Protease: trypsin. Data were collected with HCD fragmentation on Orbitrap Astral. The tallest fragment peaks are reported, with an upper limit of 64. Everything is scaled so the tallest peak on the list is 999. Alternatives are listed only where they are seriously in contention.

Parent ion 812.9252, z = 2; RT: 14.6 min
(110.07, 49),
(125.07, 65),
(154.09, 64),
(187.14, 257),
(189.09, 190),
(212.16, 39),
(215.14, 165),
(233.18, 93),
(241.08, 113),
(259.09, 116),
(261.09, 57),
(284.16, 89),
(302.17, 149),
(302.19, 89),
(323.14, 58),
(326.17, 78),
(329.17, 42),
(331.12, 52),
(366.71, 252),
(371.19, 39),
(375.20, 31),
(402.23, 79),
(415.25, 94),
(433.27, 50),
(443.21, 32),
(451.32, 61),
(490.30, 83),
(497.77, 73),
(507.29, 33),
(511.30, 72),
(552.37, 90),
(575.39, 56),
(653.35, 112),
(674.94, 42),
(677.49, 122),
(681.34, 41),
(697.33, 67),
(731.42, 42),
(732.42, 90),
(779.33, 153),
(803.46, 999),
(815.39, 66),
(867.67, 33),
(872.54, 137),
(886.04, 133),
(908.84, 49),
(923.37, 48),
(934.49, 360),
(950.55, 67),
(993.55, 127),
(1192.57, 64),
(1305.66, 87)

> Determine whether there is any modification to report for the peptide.
Yes: a TMTpro tag on the N-terminus.

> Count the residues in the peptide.
It contains 12 residues.

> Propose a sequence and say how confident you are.
1. [+304.2071]-QGLEAMEEILTS (0.99)

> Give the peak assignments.
433.27 = b(1), 490.30 = b(2), 732.42 = b(4), 803.46 = b(5), 934.49 = b(6), 1192.57 = b(8), 1305.66 = b(9), 189.09 = y(2)-H2O, 302.17 = y(3)-H2O, 415.25 = y(4)-H2O, 575.39 = a(3), 371.19 = internal GLEA

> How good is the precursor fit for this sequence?
Computed m/z 812.9248, giving +0.5 ppm error.

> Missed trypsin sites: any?
No, none.

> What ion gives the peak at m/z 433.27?
The annotation at m/z 433.27 is b(1), which stands for the first residue (Q), charge 1+.